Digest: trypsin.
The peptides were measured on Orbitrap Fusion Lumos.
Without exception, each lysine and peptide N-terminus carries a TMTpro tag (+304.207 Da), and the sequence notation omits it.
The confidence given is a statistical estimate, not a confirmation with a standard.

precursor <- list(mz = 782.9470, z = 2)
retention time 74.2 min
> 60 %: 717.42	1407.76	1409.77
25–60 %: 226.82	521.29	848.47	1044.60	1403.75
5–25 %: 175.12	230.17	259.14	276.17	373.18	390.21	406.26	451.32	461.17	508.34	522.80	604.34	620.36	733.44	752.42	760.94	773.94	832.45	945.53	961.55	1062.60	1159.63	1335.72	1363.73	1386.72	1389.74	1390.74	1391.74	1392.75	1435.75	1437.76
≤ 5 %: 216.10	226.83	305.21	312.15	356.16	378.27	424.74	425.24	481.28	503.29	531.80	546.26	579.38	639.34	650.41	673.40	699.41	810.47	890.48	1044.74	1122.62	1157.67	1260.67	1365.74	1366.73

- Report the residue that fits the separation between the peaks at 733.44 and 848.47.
  Subtraction gives 115.03, which matches the residue mass of aspartate (D) (115.03).

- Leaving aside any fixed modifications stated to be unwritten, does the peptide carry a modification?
  No, nothing to report.

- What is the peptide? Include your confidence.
  TDVLDLTINTR - secure

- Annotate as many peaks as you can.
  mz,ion
175.12,y1
216.10,int NT
259.14,y2-NH3
276.17,y2
305.21,tag ion
373.18,y3-NH3
378.27,a1
390.21,y3
406.26,b1
503.29,y4
521.29,b2
604.34,y5
620.36,b3
699.41,y6-H2O
717.42,y6
733.44,b4
773.94,precursor-H2O²⁺
832.45,y7
848.47,b5
945.53,y8
961.55,b6
1044.60,y9
1062.60,b7
1157.67,b8-H2O
1159.63,y10

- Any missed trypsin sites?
  Missed sites: 0.

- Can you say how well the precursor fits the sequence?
  Error in ppm: +0.1 (calculated m/z 782.9469).